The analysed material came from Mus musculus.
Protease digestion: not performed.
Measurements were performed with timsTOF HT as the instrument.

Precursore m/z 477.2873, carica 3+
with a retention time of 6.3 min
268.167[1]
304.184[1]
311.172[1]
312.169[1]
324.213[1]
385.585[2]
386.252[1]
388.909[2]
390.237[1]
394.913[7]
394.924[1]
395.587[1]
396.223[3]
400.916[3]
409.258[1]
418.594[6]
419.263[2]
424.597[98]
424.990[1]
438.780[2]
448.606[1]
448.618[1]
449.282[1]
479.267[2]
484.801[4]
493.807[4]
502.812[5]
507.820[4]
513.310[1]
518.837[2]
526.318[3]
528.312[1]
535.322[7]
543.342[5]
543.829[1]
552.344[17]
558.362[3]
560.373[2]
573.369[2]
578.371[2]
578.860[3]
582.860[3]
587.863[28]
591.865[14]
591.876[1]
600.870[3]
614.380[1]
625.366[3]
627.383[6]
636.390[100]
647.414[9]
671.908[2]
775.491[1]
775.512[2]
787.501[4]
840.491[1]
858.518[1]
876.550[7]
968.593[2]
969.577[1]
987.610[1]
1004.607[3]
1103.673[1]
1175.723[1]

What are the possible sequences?
* SAPAVQTKSKKTLA [99%]

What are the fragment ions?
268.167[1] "internal PAV"
304.184[1] "y3"
311.172[1] "unknown"
312.169[1] "unknown"
324.213[1] "y6^2"
385.585[2] "unknown"
386.252[1] "unknown"
388.909[2] "unknown"
390.237[1] "unknown"
394.913[7] "unknown"
394.924[1] "unknown"
395.587[1] "unknown"
396.223[3] "internal PAVQ"
400.916[3] "unknown"
409.258[1] "unknown"
418.594[6] "unknown"
419.263[2] "unknown"
424.597[98] "y12^3"
424.990[1] "unknown"
438.780[2] "y8^2"
448.606[1] "unknown"
448.618[1] "unknown"
449.282[1] "unknown"
479.267[2] "unknown"
484.801[4] "unknown"
493.807[4] "y9-H2O^2"
502.812[5] "y9^2"
507.820[4] "unknown"
513.310[1] "unknown"
518.837[2] "unknown"
526.318[3] "unknown"
528.312[1] "unknown"
535.322[7] "unknown"
543.342[5] "y5-NH3"
543.829[1] "y10-NH3^2"
552.344[17] "y10^2"
558.362[3] "unknown"
560.373[2] "y5"
573.369[2] "unknown"
578.371[2] "unknown"
578.860[3] "y11-H2O^2"
582.860[3] "unknown"
587.863[28] "y11^2"
591.865[14] "unknown"
591.876[1] "unknown"
600.870[3] "unknown"
614.380[1] "unknown"
625.366[3] "internal PAVQTK"
627.383[6] "y12-H2O^2"
636.390[100] "y12^2"
647.414[9] "y6"
671.908[2] "y13^2"
775.491[1] "unknown"
775.512[2] "y7"
787.501[4] "unknown"
840.491[1] "unknown"
858.518[1] "unknown"
876.550[7] "y8"
968.593[2] "unknown"
969.577[1] "unknown"
987.610[1] "unknown"
1004.607[3] "y9"
1103.673[1] "y10"
1175.723[1] "unknown"